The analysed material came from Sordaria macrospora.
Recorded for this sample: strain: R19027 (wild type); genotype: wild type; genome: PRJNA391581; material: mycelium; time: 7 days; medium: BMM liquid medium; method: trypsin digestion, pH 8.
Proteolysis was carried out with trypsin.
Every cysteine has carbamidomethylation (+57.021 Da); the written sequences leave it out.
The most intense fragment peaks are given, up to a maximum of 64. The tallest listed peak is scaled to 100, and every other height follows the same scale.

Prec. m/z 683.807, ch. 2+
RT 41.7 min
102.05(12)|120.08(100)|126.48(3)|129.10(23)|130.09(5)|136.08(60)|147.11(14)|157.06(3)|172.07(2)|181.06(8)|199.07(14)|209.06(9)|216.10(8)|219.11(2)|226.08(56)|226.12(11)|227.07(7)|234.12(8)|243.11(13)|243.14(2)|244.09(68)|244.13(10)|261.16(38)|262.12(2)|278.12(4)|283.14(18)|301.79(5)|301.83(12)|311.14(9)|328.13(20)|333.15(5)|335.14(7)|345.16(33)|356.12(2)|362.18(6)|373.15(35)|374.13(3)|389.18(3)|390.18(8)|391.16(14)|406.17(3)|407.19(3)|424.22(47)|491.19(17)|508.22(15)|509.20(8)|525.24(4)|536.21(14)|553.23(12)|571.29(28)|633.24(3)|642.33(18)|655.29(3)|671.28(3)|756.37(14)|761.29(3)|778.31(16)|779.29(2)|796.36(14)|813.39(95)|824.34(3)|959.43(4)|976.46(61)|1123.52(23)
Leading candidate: ENFYGNAFYNK
Posterior probability: 99%
PTMs: none
Matched intensity: 81%
Cleavages seen: 9 of 10
Protein match: Amine oxidase (SMACR_00731, A0A8S9A3S4)
Observed mass: 1365.599 Da
Residues whose order the peaks leave open: E1-N2
Annotated peaks:
a1 102.05
imm F 120.08
y1-H2O 129.10
y1-NH3 130.09
imm Y 136.08
y1 147.11
int GN 172.07
a2 216.10
int AF 219.11
b2-H2O 226.08
b2-NH3 227.07
int NF-CO 234.12
int GNA 243.11
b2 244.09
y2-NH3 244.13
y2 261.16
int NF 262.12
int YN 278.12
int FY-CO 283.14
int FY 311.14
int NAF 333.15
int YGN 335.14
b3-H2O 373.15
b3-NH3 374.13
int GNAF 390.18
b3 391.16
int YGNA 406.17
y7²⁺ 407.19
y3 424.22
b4-H2O 536.21
y4 571.29
y5 642.33
y6 756.37
b7-H2O 778.31
b7-NH3 779.29
y7-NH3 796.36
y7 813.39
y8-NH3 959.43
y8 976.46
y9 1123.52